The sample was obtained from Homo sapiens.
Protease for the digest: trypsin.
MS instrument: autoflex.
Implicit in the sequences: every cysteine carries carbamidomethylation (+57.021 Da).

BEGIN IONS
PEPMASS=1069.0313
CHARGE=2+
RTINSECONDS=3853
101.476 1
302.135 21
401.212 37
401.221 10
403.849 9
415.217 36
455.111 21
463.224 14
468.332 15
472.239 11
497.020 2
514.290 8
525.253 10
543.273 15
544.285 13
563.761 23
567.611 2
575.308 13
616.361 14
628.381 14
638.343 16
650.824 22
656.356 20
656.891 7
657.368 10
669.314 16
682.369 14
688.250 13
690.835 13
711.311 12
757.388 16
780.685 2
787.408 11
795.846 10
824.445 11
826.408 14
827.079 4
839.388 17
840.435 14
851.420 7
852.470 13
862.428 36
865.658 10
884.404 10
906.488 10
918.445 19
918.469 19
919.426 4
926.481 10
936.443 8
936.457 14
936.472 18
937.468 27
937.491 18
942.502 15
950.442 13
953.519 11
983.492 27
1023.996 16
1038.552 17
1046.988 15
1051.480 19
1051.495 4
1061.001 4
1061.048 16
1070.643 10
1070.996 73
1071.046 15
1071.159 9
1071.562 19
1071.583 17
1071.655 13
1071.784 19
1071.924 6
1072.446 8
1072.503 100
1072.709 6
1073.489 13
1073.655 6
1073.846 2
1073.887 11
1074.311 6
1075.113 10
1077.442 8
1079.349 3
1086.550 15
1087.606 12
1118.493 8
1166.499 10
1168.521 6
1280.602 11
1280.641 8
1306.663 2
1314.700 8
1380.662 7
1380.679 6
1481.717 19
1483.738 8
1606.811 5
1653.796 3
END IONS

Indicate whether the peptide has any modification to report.
No, none to report.

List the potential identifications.
- TAELAGITTLDDPLGHMPER - 0.99

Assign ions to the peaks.
401.212: y3, 415.217: b4, 302.135: b3, 656.356: b7, 1481.717: y13, 918.469: y17++, 936.472: y8, 669.314: y5, 638.343: b7-H2O, 543.273: b6, 1086.550: b11, 840.435: b9-H2O, 826.408: y15++, 690.835: y12++, 953.519: b10-H2O, 1280.641: b13-H2O, 1380.662: y12, 1051.495: y9

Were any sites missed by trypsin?
Missed sites: 0.

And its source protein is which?
Myeloid differentiation primary response protein MyD88 (MYD88, Q99836), residues 141 to 160.

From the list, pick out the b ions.
b3, b4, b6, b7 and b11.

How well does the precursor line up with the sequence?
The expected m/z is 1069.0333, making the error -1.9 ppm.